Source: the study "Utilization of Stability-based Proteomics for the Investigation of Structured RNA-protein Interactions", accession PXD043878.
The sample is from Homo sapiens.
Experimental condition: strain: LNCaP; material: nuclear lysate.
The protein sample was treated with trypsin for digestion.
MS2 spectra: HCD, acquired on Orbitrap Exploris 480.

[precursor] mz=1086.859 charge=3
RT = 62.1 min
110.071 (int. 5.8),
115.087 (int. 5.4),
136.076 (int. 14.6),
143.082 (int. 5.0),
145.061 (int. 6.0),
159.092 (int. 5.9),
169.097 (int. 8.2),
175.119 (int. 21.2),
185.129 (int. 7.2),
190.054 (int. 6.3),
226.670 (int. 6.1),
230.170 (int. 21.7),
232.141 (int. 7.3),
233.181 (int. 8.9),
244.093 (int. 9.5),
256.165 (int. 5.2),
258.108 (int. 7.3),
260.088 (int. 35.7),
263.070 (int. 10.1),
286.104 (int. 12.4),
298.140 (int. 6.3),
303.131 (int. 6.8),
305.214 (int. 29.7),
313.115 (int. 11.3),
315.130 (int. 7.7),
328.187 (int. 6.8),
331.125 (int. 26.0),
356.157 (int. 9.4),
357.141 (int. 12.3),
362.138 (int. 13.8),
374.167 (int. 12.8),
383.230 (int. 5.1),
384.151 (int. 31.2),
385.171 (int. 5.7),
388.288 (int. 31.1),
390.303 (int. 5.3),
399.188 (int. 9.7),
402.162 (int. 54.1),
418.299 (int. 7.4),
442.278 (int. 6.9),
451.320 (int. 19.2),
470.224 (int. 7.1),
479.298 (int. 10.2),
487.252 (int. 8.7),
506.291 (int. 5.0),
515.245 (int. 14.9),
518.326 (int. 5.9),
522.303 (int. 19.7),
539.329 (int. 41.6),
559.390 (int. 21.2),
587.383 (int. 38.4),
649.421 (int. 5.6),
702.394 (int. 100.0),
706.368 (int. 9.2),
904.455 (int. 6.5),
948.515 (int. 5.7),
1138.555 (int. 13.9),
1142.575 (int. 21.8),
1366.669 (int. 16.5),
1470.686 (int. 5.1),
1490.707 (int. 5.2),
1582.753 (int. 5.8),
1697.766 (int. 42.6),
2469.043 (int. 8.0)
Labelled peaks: y1 at 175.119, y2 at 232.141, y4 at 442.278, y5 at 539.329, y6 at 702.394, y8 at 904.455, y10 at 1138.555, y12 at 1366.669, y15 at 1697.766, y18^2 at 1142.575, b2 at 145.061, b3 at 260.088, b4 at 331.125, b5 at 402.162, b6 at 515.245, y5-17 at 522.303, b4-18 at 313.115, b5-18 at 384.151, a4 at 303.131, a5 at 374.167, a6 at 487.252, internal-AA-28 at 115.087, internal-AA at 143.082, internal-AI at 185.129, internal-GDA at 244.093, internal-AAI at 256.165, internal-DAA at 258.108, internal-DM(ox) at 263.070, internal-GDAA at 315.130, internal-IVD at 328.187, internal-VDM(ox) at 362.138, internal-PGK(tmtpro) at 587.383, imm Y at 136.076, whole tag at 305.214
Suggested sequence: SGDAAIVDM(ox)VPGK(tmtpro)PMCVESFSDYPPLGR 99%
Modified residues: oxidation on M9 and a TMTpro tag on K13; Theoretical neutral mass: 3257.5731 Da; Bond coverage: 15 of 27; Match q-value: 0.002; Measured neutral mass: 3257.555 Da